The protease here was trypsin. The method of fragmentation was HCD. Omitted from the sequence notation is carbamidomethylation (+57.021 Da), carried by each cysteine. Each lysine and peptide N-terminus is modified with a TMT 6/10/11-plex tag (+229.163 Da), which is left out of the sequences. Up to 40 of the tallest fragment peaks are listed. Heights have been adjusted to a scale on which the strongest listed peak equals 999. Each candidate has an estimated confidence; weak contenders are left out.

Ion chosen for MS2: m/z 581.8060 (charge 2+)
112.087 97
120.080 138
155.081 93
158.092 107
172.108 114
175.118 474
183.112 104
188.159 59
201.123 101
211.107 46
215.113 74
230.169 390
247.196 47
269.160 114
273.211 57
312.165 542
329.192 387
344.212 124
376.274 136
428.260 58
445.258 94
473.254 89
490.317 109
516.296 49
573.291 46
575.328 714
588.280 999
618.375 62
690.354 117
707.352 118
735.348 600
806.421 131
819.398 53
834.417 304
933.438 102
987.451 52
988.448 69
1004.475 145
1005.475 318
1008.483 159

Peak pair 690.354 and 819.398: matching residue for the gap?
A residue mass of 129.043, that of glutamate (E), matches the observed gap of 129.044.

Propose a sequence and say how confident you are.
NEDFVPGR
Certainty: 0.99

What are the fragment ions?
112.087: R-NH3 immonium, 120.080: F immonium, 155.081: internal-PG, 158.092: y1-NH3, 175.118: y1, 215.113: y2-NH3, 230.169: tag ion, 312.165: y3-NH3, 329.192: y3, 344.212: b1, 428.260: y4, 445.258: a2, 473.254: b2, 573.291: parent-NH3²⁺, 575.328: y5, 588.280: b3, 690.354: y6, 707.352: a4, 735.348: b4, 806.421: a5, 819.398: y7, 834.417: b5